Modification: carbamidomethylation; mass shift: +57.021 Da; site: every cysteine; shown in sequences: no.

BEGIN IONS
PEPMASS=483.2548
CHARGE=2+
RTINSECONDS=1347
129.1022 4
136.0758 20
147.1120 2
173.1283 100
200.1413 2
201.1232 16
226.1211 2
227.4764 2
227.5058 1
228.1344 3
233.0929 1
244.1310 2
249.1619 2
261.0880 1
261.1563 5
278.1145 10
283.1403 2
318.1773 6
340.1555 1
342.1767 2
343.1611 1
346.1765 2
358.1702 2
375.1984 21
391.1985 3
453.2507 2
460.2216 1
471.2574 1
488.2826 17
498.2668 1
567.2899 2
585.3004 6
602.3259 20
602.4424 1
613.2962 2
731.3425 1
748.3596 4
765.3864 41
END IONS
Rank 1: SLYNLGGNK, probability 99%
Modifications: none
Formula: C42H68N12O14
Theoretical neutral mass: 964.4978 Da
Precursor mass error: -2.8 ppm
Backbone bonds with an ion: 7 of 8
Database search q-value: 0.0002
Neutral mass: 964.495 Da
Peak identities:
- y(1)-18, 129.10
- imm(Y), 136.08
- y(1), 147.11
- a(2), 173.13
- internal-NL-28, 200.14
- b(2), 201.12
- internal-NL, 228.13
- y(2)-17, 244.13
- y(2), 261.16
- internal-YN, 278.11
- y(3), 318.18
- internal-NLGG, 342.18
- b(3)-18, 346.18
- y(4)-17, 358.17
- y(4), 375.20
- internal-LYN, 391.20
- b(4)-18, 460.22
- y(5)-17, 471.26
- y(5), 488.28
- y(6)-17, 585.30
- y(6), 602.33
- y(7)-17, 748.36
- y(7), 765.39

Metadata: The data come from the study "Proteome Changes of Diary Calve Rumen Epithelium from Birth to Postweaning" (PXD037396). Derived from Bos taurus. Conditions of this sample: strain: Holstein; material: rumen epithelium. The peptides result from digestion with trypsin. Mass spectrometer Q Exactive HF, fragmentation HCD.